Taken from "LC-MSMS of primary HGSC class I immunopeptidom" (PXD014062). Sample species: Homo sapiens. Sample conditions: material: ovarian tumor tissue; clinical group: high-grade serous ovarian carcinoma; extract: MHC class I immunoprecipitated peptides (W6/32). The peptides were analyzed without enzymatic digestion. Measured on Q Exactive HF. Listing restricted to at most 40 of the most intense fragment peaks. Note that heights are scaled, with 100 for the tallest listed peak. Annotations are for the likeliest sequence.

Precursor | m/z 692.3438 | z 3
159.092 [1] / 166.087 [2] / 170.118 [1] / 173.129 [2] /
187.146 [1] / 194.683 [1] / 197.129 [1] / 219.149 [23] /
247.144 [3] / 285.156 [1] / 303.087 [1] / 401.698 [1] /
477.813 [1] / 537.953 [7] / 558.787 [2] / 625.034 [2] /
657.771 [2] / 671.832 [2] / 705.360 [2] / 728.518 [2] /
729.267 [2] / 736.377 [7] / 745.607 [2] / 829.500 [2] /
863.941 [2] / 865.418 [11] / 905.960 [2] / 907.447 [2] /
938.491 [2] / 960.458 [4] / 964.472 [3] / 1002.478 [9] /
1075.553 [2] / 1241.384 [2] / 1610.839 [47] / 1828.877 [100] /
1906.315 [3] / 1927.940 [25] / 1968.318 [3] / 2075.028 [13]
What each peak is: a2 219.15, b2 247.14, y3-18 285.16, y6 736.38, y7 865.42, b8 960.46, y16(2+) 964.47, y8 1002.48, y13 1610.84, y15 1828.88, y16 1927.94, precursor 2075.03
Best match: FVCDIRPEIHENYRING (90%)
Molecular formula: C91H139N27O27S
Bonds covered: 7 of 16
Stretches of unproven order: C3-D4, I5-E8, N12-G17